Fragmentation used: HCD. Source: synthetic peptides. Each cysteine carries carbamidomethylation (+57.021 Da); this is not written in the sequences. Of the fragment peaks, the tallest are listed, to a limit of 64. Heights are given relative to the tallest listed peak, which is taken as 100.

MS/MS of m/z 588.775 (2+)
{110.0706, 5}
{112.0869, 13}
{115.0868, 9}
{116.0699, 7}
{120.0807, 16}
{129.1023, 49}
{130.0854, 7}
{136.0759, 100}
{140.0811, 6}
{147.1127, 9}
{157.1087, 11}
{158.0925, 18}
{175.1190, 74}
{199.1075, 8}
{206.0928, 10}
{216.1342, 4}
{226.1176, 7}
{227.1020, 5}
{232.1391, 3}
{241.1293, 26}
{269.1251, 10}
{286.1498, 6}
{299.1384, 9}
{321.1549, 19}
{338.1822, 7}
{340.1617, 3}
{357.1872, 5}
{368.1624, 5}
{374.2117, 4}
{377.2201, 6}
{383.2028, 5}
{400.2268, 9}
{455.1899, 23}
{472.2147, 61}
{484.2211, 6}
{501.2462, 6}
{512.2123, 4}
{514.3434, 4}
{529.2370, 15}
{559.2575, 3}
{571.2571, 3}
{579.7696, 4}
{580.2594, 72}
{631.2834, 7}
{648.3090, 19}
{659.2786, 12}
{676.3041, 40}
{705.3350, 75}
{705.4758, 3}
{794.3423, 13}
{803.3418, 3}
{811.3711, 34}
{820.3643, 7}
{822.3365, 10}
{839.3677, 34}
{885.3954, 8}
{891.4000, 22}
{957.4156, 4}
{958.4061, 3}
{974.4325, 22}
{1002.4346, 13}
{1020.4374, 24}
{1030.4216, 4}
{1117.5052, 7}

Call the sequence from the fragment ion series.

For the precursor at m/z 588.775 in charge state 2+, the neutral mass is 1175.535 Da.

y series, C-terminal residue first, counted from water plus a proton (19.018):
y1 175.1190: +156.1012 = R
y2 338.1822: +163.0632 = Y
y3 501.2462: +163.0640 = Y
y4 648.3090: +147.0628 = F
y5 705.3350: +57.0260 = G
y6 820.3643: +115.0293 = D
y7 891.4000: +71.0357 = A
y8 1020.4374: +129.0374 = E
What remains between the final y ion and the whole peptide (MH+)? 156.11 = R

b series, N-terminal residue first, counted from a proton (1.007):
b2 286.1498: +285.1425 = a gap that could be E + R, or V + W
b3 357.1872: +71.0374 = A
b4 472.2147: +115.0275 = D
b5 529.2370: +57.0223 = G
b6 676.3041: +147.0671 = F
b7 839.3677: +163.0636 = Y
b8 1002.4346: +163.0669 = Y
Remaining mass between the last b ion and MH+ - H2O: 156.10 = R

READGFYYR is the matched peptide, and its calculated mass is 1175.536 Da.

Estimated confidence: confident
Peak assignments: 136.08 imm Y, 705.34 y5, 175.12 y1, 580.26 precursor-17^2, 472.21 b4, 676.30 b6, 839.37 b7, 811.37 a7, 1020.44 y8, 455.19 b4-17, 974.43 a8, 891.40 y7, 321.15 y2-17, 648.31 y4, 158.09 y1-17, 120.08 imm F, 529.24 b5, 1002.43 b8, 112.09 imm R-17, 659.28 b6-17, 157.11 y1-18, 822.34 b7-17, 269.13 b2-17, 820.36 y6, 631.28 y4-17, 338.18 y2, 501.25 y3, 484.22 y3-17, 286.15 b2, 368.16 internal GFY, 357.19 b3, 512.21 b5-17, 579.77 precursor-18^2, 340.16 b3-17, 803.34 y6-17